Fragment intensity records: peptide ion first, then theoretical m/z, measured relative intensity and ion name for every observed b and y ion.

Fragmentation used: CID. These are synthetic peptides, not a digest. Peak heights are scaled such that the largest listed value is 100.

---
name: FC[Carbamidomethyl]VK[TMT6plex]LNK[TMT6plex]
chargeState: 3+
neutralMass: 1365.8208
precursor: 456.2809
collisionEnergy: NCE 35
mz_array: [302.205, 308.106, 376.276, 382.720, 407.175, 439.262, 480.834, 490.319, 496.283, 530.368, 603.403, 610.383, 764.433]
intensity_array: [2, 25, 36, 51, 21, 44, 80, 61, 17, 100, 32, 5, 1]
ion: ["y3(2+)", "b2", "y1", "b4(2+)", "b3", "b5(2+)", "y4(2+)", "y2", "b6(2+)", "y5(2+)", "y3", "y6(2+)", "b4"]

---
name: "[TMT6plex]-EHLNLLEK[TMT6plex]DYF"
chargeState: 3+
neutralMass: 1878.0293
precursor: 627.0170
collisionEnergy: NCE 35
mz_array: [248.639, 305.182, 329.150, 359.213, 362.203, 401.221, 418.745, 444.177, 465.742, 475.287, 496.272, 522.284, 539.808, 578.826, 609.356, 692.390, 718.437, 723.399, 775.951, 801.434, 836.483, 857.482, 930.477, 949.567, 1043.561, 1078.609, 1156.645]
intensity_array: [4, 4, 4, 4, 87, 4, 100, 9, 2, 24, 18, 13, 29, 7, 31, 4, 20, 7, 42, 24, 7, 7, 42, 4, 13, 4, 2]
ion: ["b2(2+)", "b3(2+)", "y2", "b1", "b4(2+)", "y4(2+)", "b5(2+)", "y3", "y5(2+)", "b6(2+)", "b2", "y6(2+)", "b7(2+)", "y7(2+)", "b3", "y9(2+)", "b8(2+)", "b4", "b9(2+)", "y4", "b5", "b10(2+)", "y5", "b6", "y6", "b7", "y7"]

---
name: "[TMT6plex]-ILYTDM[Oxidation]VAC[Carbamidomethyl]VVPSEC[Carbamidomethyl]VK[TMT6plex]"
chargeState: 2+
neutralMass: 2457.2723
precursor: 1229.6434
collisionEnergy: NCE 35
mz_array: [376.276, 456.338, 475.344, 619.402, 635.375, 720.449, 764.417, 835.476, 851.449, 920.446, 948.502, 982.512, 1047.571, 1081.580, 1146.639, 1152.617, 1306.670, 1312.648, 1377.707, 1411.716, 1476.775, 1510.785, 1623.811]
intensity_array: [6, 8, 3, 8, 9, 6, 3, 33, 3, 3, 100, 6, 25, 9, 8, 12, 11, 5, 13, 8, 3, 15, 3]
ion: ["y1", "b2", "y2", "b3", "y3", "b4", "y4", "b5", "y5", "y14(2+)", "y6", "b6", "y7", "b7", "y8", "b8", "y9", "b9", "y10", "b10", "y11", "b11", "y12"]

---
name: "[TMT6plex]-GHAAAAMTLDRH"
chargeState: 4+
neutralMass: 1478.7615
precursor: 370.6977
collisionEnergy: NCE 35
mz_array: [143.073, 156.077, 156.593, 212.629, 214.106, 248.147, 270.648, 281.810, 283.666, 287.192, 305.489, 312.178, 319.185, 321.172, 329.168, 352.847, 354.703, 386.692, 398.533, 420.223, 422.211, 424.251, 427.205, 442.238, 457.729, 470.747, 493.248, 495.288, 527.289, 528.766, 540.289, 566.325, 584.803, 597.296, 641.337, 708.399]
intensity_array: [3, 23, 4, 11, 3, 25, 16, 1, 12, 3, 3, 9, 24, 12, 8, 24, 100, 7, 3, 24, 8, 33, 45, 36, 30, 30, 19, 5, 1, 16, 23, 1, 9, 3, 7, 3]
ion: ["y3(3+)", "y1", "y2(2+)", "b2(2+)", "y3(2+)", "b3(2+)", "y4(2+)", "y7(3+)", "b4(2+)", "b1", "y8(3+)", "y2", "b5(2+)", "y5(2+)", "y9(3+)", "y10(3+)", "b6(2+)", "y6(2+)", "y11(3+)", "b7(2+)", "y7(2+)", "b2", "y3", "b11(3+)", "y8(2+)", "b8(2+)", "y9(2+)", "b3", "b9(2+)", "y10(2+)", "y4", "b4", "b10(2+)", "y11(2+)", "y5", "b6"]

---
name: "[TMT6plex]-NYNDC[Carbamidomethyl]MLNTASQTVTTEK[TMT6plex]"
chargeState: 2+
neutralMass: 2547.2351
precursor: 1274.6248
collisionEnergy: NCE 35
mz_array: [376.276, 505.318, 507.276, 606.366, 621.319, 704.878, 707.414, 736.346, 806.482, 896.377, 907.530, 1027.417, 1035.588, 1122.620, 1140.502, 1193.657, 1254.544, 1294.705, 1355.592, 1408.748, 1426.629, 1513.661, 1521.832, 1641.720, 1652.873, 1742.768, 1812.903, 1841.836, 1927.930, 1942.884]
intensity_array: [21, 10, 7, 18, 15, 2, 55, 100, 13, 21, 23, 23, 10, 39, 29, 31, 28, 10, 10, 38, 13, 7, 12, 8, 4, 4, 20, 6, 2, 3]
ion: ["y1", "y2", "b2", "y3", "b3", "y11(2+)", "y4", "b4", "y5", "b5", "y6", "b6", "y7", "y8", "b7", "y9", "b8", "y10", "b9", "y11", "b10", "b11", "y12", "b12", "y13", "b13", "y14", "b14", "y15", "b15"]

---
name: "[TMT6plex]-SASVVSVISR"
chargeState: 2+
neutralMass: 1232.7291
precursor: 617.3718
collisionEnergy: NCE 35
mz_array: [175.119, 262.151, 317.202, 330.706, 375.235, 388.239, 423.756, 459.274, 474.303, 475.271, 561.336, 574.340, 660.404, 673.408, 759.472, 760.440, 846.504, 859.509, 917.541, 972.593, 1059.625]
intensity_array: [12, 7, 49, 2, 13, 42, 1, 3, 18, 50, 40, 100, 62, 84, 42, 80, 90, 84, 89, 74, 54]
ion: ["y1", "y2", "b1", "y6(2+)", "y3", "b2", "y8(2+)", "y9(2+)", "y4", "b3", "y5", "b4", "y6", "b5", "y7", "b6", "y8", "b7", "y9", "b8", "b9"]

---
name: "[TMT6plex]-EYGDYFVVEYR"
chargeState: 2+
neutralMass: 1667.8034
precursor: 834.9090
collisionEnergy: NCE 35
mz_array: [338.182, 359.213, 467.225, 522.276, 545.764, 566.293, 574.275, 579.298, 665.362, 694.325, 812.430, 857.388, 975.493, 1004.456, 1090.520, 1103.525, 1147.542, 1202.593, 1310.605, 1331.636, 1494.699]
intensity_array: [43, 18, 3, 10, 2, 5, 2, 5, 3, 100, 25, 17, 86, 26, 3, 33, 16, 25, 28, 63, 12]
ion: ["y2", "b1", "y3", "b2", "y8(2+)", "y4", "y9(2+)", "b3", "y5", "b4", "y6", "b5", "y7", "b6", "y8", "b7", "y9", "b8", "y10", "b9", "b10"]

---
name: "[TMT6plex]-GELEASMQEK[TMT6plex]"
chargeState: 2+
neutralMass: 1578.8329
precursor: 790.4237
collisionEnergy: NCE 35
mz_array: [287.192, 376.276, 416.234, 505.318, 529.318, 633.377, 647.332, 658.361, 729.398, 764.417, 816.430, 851.449, 922.487, 947.471, 1051.529, 1075.529, 1164.613, 1204.572, 1293.656]
intensity_array: [13, 53, 62, 34, 34, 30, 6, 100, 47, 38, 36, 79, 100, 26, 47, 26, 55, 55, 11]
ion: ["b1", "y1", "b2", "y2", "b3", "y3", "y9(2+)", "b4", "b5", "y4", "b6", "y5", "y6", "b7", "y7", "b8", "y8", "b9", "y9"]

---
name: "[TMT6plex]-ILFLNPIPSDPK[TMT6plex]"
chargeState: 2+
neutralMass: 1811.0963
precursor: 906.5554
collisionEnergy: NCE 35
mz_array: [343.254, 376.276, 456.338, 473.328, 588.355, 603.407, 716.491, 772.440, 830.534, 885.524, 927.586, 982.577, 1040.671, 1096.620, 1209.704, 1339.782, 1356.772, 1469.857]
intensity_array: [4, 5, 7, 100, 1, 14, 17, 24, 36, 2, 4, 20, 26, 9, 4, 61, 2, 2]
ion: ["b1", "y1", "b2", "y2", "y3", "b3", "b4", "y5", "b5", "y6", "b6", "y7", "b7", "y8", "y9", "b10", "y10", "y11"]

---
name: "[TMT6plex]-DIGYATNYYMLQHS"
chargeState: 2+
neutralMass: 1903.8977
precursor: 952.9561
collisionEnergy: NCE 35
mz_array: [345.197, 371.167, 458.281, 471.213, 484.251, 515.303, 528.234, 578.758, 614.277, 615.292, 678.366, 695.808, 724.319, 749.403, 778.355, 780.861, 850.451, 900.435, 941.419, 964.494, 1055.462, 1127.557, 1156.509, 1227.546, 1290.620, 1390.610, 1421.661, 1447.631, 1534.745, 1560.715, 1662.803]
intensity_array: [9, 3, 38, 2, 8, 14, 1, 2, 4, 13, 28, 2, 4, 29, 11, 2, 26, 100, 3, 25, 6, 44, 9, 12, 41, 2, 45, 6, 44, 5, 67]
ion: ["b1", "y3", "b2", "y7(2+)", "y4", "b3", "y8(2+)", "y9(2+)", "y10(2+)", "y5", "b4", "y11(2+)", "y12(2+)", "b5", "y6", "y13(2+)", "b6", "b13(2+)", "y7", "b7", "y8", "b8", "y9", "y10", "b9", "y11", "b10", "y12", "b11", "y13", "b12"]

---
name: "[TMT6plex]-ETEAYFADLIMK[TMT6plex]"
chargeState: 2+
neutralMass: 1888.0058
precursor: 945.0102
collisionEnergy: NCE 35
mz_array: [359.213, 376.276, 460.260, 507.316, 589.303, 620.400, 650.862, 660.340, 715.384, 733.484, 765.907, 823.404, 848.511, 919.548, 970.472, 1041.509, 1066.617, 1156.536, 1229.680, 1269.620, 1300.717, 1382.704, 1429.760, 1513.745, 1530.807]
intensity_array: [14, 27, 7, 42, 43, 22, 1, 38, 2, 96, 1, 55, 25, 43, 27, 16, 39, 100, 31, 29, 28, 32, 8, 14, 15]
ion: ["b1", "y1", "b2", "y2", "b3", "y3", "y9(2+)", "b4", "y10(2+)", "y4", "y11(2+)", "b5", "y5", "y6", "b6", "b7", "y7", "b8", "y8", "b9", "y9", "b10", "y10", "b11", "y11"]

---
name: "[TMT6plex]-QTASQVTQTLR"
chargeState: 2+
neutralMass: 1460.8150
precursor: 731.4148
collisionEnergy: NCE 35
mz_array: [288.203, 358.229, 359.216, 389.251, 423.246, 459.276, 502.280, 517.309, 530.314, 617.346, 618.357, 745.404, 844.473, 845.484, 932.516, 945.520, 1003.553, 1073.579, 1104.601, 1174.627, 1287.711]
intensity_array: [7, 47, 7, 13, 7, 33, 7, 13, 33, 33, 33, 40, 47, 40, 40, 27, 40, 27, 100, 20, 87]
ion: ["y2", "b1", "y6(2+)", "y3", "y7(2+)", "b2", "y9(2+)", "y4", "b3", "b4", "y5", "b5", "b6", "y7", "y8", "b7", "y9", "b8", "y10", "b9", "b10"]

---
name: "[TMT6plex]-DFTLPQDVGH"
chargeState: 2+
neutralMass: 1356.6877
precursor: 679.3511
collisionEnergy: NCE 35
mz_array: [213.098, 312.167, 345.197, 427.194, 492.266, 555.252, 593.313, 652.305, 706.397, 765.389, 803.450, 866.437, 931.509, 1013.505, 1046.536, 1145.604, 1202.625]
intensity_array: [15, 18, 8, 8, 5, 1, 22, 60, 100, 5, 2, 3, 15, 7, 64, 62, 65]
ion: ["y2", "y3", "b1", "y4", "b2", "y5", "b3", "y6", "b4", "y7", "b5", "y8", "b6", "y9", "b7", "b8", "b9"]

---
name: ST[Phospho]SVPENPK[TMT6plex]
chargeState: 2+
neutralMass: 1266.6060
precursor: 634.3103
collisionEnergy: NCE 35
mz_array: [269.053, 376.276, 407.237, 455.154, 456.771, 473.328, 587.371, 681.249, 716.414, 795.292, 813.467]
intensity_array: [2, 5, 28, 13, 3, 23, 10, 2, 2, 6, 100]
ion: ["b2", "y1", "y5(2+)", "b4", "y6(2+)", "y2", "y3", "b6", "y4", "b7", "y5"]